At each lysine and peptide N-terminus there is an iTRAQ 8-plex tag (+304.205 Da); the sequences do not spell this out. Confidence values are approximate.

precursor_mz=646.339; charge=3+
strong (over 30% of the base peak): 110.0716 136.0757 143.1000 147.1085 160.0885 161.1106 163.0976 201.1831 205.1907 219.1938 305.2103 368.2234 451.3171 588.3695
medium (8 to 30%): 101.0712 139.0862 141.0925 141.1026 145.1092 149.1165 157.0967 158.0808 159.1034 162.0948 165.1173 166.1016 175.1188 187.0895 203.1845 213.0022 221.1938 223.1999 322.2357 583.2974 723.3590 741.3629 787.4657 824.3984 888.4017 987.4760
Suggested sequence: YDGTM[+15.9949]VYAQHK 99%
Elemental formula: C72[13C]14H133N21[15N]2O25S
Cleavages seen: 7 of 10
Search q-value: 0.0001
From protein: Dehydrogenase/reductase 12-like a (A0A3Q1EZH8)
Species: Acanthochromis polyacanthus
Stretches of unproven order: Y1-D2, G3-T4, A8-Q9
Assignments: 451.3171 (y1 +K); 588.3695 (y2 +H); 787.4657 (y4 +AQ); 583.2974 (b2 +YD); 741.3629 (b4 +GT); 888.4017 (b5 +M[+15.9949]); 987.4760 (b6 +V); 723.3590 (b4-18); 824.3984 (b5-64); 101.0712 (imm(Q)); 110.0716 (imm(H)); 136.0757 (imm(Y)); 305.2103 (cleaved tag)

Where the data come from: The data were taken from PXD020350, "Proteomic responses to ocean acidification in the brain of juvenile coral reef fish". The sample was prepared from Acanthochromis polyacanthus. Conditions of this sample: material: whole brain; time: juvenile, 5 weeks old; extract: protein, tryptic peptides, SCX fractionated; mixed channels: control and elevated CO2 (short-term, long-term, inter-generational) for sensitive and tolerant parental phenotypes. Proteins were digested with trypsin. The mass spectrometer was Q Exactive HF.